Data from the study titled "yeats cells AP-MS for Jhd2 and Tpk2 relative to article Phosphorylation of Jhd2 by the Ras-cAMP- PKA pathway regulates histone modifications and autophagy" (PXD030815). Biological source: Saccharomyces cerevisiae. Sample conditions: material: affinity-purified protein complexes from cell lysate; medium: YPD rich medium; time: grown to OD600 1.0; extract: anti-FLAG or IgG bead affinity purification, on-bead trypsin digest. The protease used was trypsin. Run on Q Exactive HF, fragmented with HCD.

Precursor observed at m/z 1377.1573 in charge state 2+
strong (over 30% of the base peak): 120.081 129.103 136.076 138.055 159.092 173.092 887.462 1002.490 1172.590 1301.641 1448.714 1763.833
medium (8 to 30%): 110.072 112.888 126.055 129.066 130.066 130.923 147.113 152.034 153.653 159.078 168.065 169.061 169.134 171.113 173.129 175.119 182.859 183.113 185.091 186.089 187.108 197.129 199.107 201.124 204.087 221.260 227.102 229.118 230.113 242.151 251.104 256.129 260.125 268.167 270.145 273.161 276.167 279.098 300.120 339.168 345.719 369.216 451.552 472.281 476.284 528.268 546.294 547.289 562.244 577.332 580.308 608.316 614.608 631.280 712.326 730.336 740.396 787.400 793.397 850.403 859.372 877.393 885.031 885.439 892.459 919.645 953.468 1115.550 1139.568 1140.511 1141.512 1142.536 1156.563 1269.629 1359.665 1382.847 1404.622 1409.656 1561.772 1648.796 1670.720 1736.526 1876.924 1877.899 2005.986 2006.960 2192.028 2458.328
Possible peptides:
#1 SSSAQTSVEIDSLFEGIDFYTSITR (prob. 0.99)
Calculated monoisotopic mass: 2752.3079 Da | Precursor mass error: -2.9 ppm | Intensity explained: 37% | Measured neutral mass: 2752.300 Da | Peptide ends: one end was not made by the enzyme | Order not shown by the fragments: S1-T6, S7-V8, G16-I17, S22-I23
Peaks accounted for: 120.081 imm F, 136.076 imm Y, 1172.590 y(10), 1448.714 y(12), 1763.833 y(15), 1002.490 y(8), 887.462 y(7), 1301.641 y(11), 1876.924 y(16), 740.396 y(6), 2005.986 y(17), 730.336 b(8)-H2O, 577.332 y(5), 1648.796 y(14), 1561.772 y(13), 175.119 y(1), 859.372 b(9)-H2O, 476.284 y(4), 276.167 y(2), 877.393 b(9), 562.244 b(6), 631.280 b(7)-H2O